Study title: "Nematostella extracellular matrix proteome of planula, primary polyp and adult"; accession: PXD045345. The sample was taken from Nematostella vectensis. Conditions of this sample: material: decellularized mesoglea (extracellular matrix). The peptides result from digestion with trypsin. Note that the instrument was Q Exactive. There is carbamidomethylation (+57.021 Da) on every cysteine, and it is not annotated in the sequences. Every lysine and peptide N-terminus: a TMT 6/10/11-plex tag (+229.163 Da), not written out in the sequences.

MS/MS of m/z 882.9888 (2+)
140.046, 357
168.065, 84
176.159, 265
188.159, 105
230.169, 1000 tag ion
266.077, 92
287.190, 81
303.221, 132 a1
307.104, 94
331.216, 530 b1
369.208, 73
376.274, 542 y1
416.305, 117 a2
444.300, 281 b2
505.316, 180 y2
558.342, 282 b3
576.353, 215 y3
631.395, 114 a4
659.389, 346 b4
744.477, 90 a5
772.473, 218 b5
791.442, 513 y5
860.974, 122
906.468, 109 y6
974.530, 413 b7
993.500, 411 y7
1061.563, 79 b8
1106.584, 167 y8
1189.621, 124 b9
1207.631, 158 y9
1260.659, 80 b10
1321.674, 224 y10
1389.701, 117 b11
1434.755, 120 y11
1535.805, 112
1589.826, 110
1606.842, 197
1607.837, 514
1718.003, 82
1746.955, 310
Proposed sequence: TINTISDSQAEK
Probability correct: 99%
Mods: only the fixed ones
Share of listed intensity explained: 72%
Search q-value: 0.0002
From protein: Uncharacterized protein (NEMVEDRAFT_v1g239133, A7RLH6)
Protein's organism: Nematostella vectensis
Precursor neutral mass: 1763.963 Da